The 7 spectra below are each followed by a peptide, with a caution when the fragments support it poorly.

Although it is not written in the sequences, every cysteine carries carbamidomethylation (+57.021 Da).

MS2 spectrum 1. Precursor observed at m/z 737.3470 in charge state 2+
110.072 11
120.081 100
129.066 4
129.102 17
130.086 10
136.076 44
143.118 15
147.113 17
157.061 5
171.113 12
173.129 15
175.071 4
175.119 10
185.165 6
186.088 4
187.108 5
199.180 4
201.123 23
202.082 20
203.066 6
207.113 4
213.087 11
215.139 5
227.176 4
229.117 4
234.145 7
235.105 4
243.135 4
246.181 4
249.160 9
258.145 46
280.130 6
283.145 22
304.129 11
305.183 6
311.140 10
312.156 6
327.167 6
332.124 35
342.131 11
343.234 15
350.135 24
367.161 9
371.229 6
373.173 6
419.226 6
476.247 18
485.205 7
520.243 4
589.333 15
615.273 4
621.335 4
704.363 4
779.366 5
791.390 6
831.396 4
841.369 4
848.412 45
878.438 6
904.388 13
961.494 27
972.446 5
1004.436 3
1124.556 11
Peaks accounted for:
y1 +K 147.11
y2 +S 234.15
y3 +A 305.18
y4 +N 419.23
y5 +G 476.25
y6 +I 589.33
y7 +D 704.36
y8 +S 791.39
y9 +G 848.41
y10 +L 961.49
y11 +Y 1124.56
b2 +N(deam)S 203.07
b3 +F 350.14
y1-H2O 129.10
y1-NH3 130.09
b3-H2O 332.12
a2 175.07
internal LG-CO 143.12
internal LG 171.11
internal NA 186.09
internal DI-CO 201.12
internal DI 229.12
internal LGS 258.15
internal FY-CO 283.15
internal FY 311.14
internal LGSD 373.17
immonium F 120.08
immonium Y 136.08
Leading candidate: N(deam)SFYLGSDIGNASK, 0.98

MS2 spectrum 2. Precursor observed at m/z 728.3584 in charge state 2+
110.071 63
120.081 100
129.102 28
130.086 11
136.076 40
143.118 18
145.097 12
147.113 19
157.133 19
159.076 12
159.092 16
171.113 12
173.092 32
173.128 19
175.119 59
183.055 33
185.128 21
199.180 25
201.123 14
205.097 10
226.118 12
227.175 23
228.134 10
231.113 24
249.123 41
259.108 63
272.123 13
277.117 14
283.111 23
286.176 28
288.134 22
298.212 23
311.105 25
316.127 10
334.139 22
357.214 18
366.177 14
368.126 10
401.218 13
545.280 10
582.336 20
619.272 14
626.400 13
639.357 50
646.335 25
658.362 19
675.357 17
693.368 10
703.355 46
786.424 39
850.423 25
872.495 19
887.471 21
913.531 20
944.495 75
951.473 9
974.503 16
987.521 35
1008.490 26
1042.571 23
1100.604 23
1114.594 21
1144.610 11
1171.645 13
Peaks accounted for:
y1 +R 175.12
y5 646.34
y6 +G 703.36
y7 +F 850.42
y8 +T 951.47
y9 +G 1008.49
b2 +EF 277.12
b3 +G 334.14
y5-CH4SO 582.34
y6-CH4SO 639.36
y7-CH4SO 786.42
y8-CH4SO 887.47
y9-CH4SO 944.50
y11-CH4SO 1114.59
b2-H2O 259.11
b3-H2O 316.13
a2 249.12
internal GLG 228.13
immonium F 120.08
Leading candidate: EFGLGTFGPQM(ox)VR as its M+1 isotope, 0.95

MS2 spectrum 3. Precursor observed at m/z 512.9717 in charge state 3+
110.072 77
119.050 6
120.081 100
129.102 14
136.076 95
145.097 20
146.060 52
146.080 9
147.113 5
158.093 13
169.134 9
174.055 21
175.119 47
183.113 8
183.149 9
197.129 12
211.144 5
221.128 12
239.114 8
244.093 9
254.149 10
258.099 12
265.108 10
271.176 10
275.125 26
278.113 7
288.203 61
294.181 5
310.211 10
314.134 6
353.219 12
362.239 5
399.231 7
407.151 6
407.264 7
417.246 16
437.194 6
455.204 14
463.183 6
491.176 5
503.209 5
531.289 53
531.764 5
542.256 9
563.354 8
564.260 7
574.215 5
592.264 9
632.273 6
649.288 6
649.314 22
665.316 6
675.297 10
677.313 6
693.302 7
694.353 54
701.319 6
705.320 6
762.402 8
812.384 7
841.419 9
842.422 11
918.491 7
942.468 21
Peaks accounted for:
y1 +K 147.11
y3 +SK 362.24
y6 +GN(deam)D 649.31
y7 +L 762.40
y9 +GV 918.49
b2 +LP 211.14
b4 +PV 407.26
y1-H2O 129.10
a2 183.15
Leading candidate: LPPVLVGVLGN(deam)DSKK, 0.75

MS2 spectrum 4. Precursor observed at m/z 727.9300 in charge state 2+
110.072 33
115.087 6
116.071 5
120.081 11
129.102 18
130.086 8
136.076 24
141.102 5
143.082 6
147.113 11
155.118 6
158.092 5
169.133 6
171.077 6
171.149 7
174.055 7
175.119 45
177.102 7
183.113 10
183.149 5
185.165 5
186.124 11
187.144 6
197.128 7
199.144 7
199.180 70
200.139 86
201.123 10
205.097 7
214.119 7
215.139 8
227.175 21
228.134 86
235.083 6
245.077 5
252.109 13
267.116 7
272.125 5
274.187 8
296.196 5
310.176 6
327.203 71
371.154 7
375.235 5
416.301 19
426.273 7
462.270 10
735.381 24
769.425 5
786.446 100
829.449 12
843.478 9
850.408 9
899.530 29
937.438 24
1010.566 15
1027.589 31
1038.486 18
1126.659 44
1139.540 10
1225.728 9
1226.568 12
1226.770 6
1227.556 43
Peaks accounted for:
y1 +R 175.12
y3 +IK 416.30
y7 786.45
y8 +L 899.53
y9 +Q 1027.59
y10 +V 1126.66
y11 +V 1225.73
b2 +NI 228.13
b3 +V 327.20
b4 +V 426.27
y1-NH3 158.09
y7-NH3 769.43
y9-NH3 1010.57
b3-NH3 310.18
a2 200.14
internal VV-CO 171.15
internal VV 199.14
internal PSAD 371.15
Leading candidate: NIVVQLPSADIKR as its M+2 isotope, 0.99

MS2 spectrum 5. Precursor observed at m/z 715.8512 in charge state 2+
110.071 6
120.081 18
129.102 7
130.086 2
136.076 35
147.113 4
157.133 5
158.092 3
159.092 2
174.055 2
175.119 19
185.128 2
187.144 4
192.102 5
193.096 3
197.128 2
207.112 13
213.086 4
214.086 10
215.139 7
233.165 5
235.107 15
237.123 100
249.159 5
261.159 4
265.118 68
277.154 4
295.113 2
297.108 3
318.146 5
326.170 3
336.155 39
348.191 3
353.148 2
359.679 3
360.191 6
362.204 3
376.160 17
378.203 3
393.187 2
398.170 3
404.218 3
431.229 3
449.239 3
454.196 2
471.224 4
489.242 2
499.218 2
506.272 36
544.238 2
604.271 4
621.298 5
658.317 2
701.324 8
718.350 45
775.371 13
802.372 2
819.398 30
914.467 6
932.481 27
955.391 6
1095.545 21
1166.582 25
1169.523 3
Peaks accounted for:
y1 +R 175.12
y2 +W(diox) 393.19
y3 +L 506.27
y4 +D 621.30
y5 +P 718.35
y5++ 359.68
y6 +T 819.40
y7 +L 932.48
y8 +Y 1095.55
y9 +A 1166.58
b2 +TY 265.12
b3 +A 336.16
b4 +Y 499.22
y1-NH3 158.09
y2-NH3 376.16
y3-NH3 489.24
y4-NH3 604.27
y5-NH3 701.32
y6-NH3 802.37
y7-H2O 914.47
b3-H2O 318.15
a2 237.12
a4 471.22
internal LT-CO 187.14
internal LT-H2O 197.13
internal YA-CO 207.11
internal PD 213.09
internal LT 215.14
internal YA 235.11
internal YL-CO 249.16
internal YL 277.15
internal PDL 326.17
internal AYL 348.19
internal YLT-H2O 360.19
internal YLT 378.20
internal YAY 398.17
internal AYLT 449.24
internal PDLW(diox) 544.24
immonium Y 136.08
immonium W 159.09
Leading candidate: TYAYLTPDLW(diox)R, 0.90

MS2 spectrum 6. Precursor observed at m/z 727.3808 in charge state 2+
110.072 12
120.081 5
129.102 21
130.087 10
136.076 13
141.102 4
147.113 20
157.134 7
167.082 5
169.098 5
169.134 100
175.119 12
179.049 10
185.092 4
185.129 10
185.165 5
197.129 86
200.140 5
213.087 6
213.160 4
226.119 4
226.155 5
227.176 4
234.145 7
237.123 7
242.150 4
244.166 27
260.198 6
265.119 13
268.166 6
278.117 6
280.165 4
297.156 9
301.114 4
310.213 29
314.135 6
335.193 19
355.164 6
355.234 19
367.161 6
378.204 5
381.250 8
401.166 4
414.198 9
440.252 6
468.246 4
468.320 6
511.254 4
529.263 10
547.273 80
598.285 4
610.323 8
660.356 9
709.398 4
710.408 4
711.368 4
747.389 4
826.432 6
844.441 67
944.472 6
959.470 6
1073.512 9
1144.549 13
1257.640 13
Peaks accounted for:
y1 +K 147.11
y2 +S 234.15
y3 +T 335.19
y5 +PD 547.27
y6 +L 660.36
y7 +S 747.39
y8 +P 844.44
y9 +D 959.47
y10 +N 1073.51
y11 +A 1144.55
y12 +L 1257.64
b2 +PV 197.13
b3 +L 310.21
b4 +A 381.25
b6 +ND 610.32
y1-H2O 129.10
y1-NH3 130.09
y5-H2O 529.26
y8-H2O 826.43
a2 169.13
internal LA-CO 157.13
internal PS-H2O 167.08
internal PS 185.09
internal LA 185.13
internal VL-CO 185.17
internal DP 213.09
internal VL 213.16
internal AND 301.11
internal PDT 314.14
internal PDTS 401.17
internal LAND 414.20
Leading candidate: PVLANDPSLPDTSK, 0.99

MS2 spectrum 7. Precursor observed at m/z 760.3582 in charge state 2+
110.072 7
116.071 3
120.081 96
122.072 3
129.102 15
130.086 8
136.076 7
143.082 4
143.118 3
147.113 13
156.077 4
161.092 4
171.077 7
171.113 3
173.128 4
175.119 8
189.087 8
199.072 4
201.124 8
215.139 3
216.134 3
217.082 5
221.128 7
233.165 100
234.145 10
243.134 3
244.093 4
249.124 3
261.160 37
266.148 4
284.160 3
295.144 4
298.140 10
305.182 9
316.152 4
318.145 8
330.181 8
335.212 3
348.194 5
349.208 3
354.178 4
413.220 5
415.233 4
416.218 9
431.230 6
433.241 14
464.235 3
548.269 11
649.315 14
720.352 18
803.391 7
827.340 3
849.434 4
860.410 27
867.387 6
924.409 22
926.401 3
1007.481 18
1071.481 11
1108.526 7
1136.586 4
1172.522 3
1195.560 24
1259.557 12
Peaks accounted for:
y1 +K 147.11
y2 +S 234.15
y3 +A 305.18
y4 +Q 433.24
y5 +D 548.27
y6 +T 649.32
y7 +A 720.35
y8 +M(ox) 867.39
y9 +G 924.41
y10 +F 1071.48
y11 +T 1172.52
y12 +S 1259.56
b2 +FI 261.16
b3 +S 348.19
y1-H2O 129.10
y1-NH3 130.09
y2-H2O 216.13
y4-H2O 415.23
y4-NH3 416.22
y8-CH4SO 803.39
y9-CH4SO 860.41
y10-CH4SO 1007.48
y11-CH4SO 1108.53
y12-CH4SO 1195.56
b3-H2O 330.18
b4-H2O 431.23
a2 233.17
internal ST-CO 161.09
internal ST-H2O 171.08
internal IS-CO 173.13
internal ST 189.09
internal TD-H2O 199.07
internal IS 201.12
internal TD 217.08
internal TF-CO 221.13
internal DQ 244.09
internal TF 249.12
immonium F 120.08
Leading candidate: FISTFGM(ox)ATDQASK, 0.99

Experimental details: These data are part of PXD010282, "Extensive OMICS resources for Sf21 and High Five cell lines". The study's record names Spodoptera frugiperda and Trichoplusia ni. Digestion enzyme: trypsin. Note that fragments of known charge are reported as if singly charged.